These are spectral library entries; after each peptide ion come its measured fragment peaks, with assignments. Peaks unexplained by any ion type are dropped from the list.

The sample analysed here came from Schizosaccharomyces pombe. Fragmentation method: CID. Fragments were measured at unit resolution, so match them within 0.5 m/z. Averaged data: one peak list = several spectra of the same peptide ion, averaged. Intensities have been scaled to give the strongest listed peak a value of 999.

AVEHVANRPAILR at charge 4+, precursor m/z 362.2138
143.1|67 a2; 171.1|41 b2; 352.6|125 b7-H2O^2 or b7-NH3^2; 420.1|779 y7^2; 426.1|999 y11^3;
437.2|21 b4; 456.0|72 y8^2; 459.1|235 y12^3; 505.5|61 y9^2
Match confidence: 0.99

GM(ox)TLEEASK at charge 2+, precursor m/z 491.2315
306.0|75 b3; 401.2|27 b4-H2O; 419.2|50 b4; 482.3|999 precursor-H2O^2; 563.3|101 y5;
676.3|166 y6; 777.4|124 y7; 778.6|18 y7 isotope
Match confidence: 0.99